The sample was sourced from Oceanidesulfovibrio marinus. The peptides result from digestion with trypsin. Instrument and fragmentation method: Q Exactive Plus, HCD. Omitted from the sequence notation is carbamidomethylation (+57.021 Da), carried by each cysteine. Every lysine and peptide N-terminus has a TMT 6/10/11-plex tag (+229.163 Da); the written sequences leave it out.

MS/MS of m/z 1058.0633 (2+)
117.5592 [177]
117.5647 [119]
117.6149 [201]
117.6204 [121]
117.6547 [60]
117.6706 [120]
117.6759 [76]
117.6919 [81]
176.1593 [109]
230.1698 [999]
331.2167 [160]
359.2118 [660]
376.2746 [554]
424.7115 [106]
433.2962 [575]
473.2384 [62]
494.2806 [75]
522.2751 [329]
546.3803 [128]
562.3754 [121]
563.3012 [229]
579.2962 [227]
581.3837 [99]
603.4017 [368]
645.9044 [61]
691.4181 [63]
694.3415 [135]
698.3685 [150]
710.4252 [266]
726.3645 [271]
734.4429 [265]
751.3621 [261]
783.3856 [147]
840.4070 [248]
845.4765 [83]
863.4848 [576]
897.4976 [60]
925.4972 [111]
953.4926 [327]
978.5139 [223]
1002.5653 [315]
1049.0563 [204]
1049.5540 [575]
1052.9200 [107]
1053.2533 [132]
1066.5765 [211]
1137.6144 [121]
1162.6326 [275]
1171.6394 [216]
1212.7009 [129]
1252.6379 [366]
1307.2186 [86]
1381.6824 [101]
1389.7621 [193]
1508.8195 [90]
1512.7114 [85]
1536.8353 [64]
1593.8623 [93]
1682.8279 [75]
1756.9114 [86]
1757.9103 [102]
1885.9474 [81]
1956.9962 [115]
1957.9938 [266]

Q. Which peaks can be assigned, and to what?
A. 230.17 (cleaved tag) | 359.21 (b1) | 863.48 (y6) | 1049.55 (y8) | 433.30 (y2) | 376.27 (y1) | 603.40 (y4) | 1252.64 (b10) | 522.28 (b2) | 953.49 (b7) | 1162.63 (y9) | 726.36 (b4) | 734.44 (y5) | 840.41 (b6) | 579.30 (b3) | 978.51 (y7) | 1066.58 (b8) | 1049.06 (prec-18(2+)) | 1389.76 (y12) | 331.22 (a1) | 698.37 (a4) | 783.39 (b5) | 546.38 (y3) | 1137.61 (b9) | 925.50 (a7) | 1757.91 (y15+i) | 1381.68 (b11) | 1593.86 (y14) | 1756.91 (y15) | 1512.71 (b12) | 845.48 (y6-18) | 494.28 (a2) | 1682.83 (b14) | 1536.84 (y13)

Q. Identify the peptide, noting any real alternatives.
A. EYGFGGILADEMGLGK
Conf.: 99%
Likely co-fragmented peptide: GFEMGPPLLPLGTTDEEKLESVK (3+), giving 562.38 (y3) | 563.30 (b3) | 691.42 (y4) | 694.34 (b4) | 751.36 (b5) | 1171.64 (b9)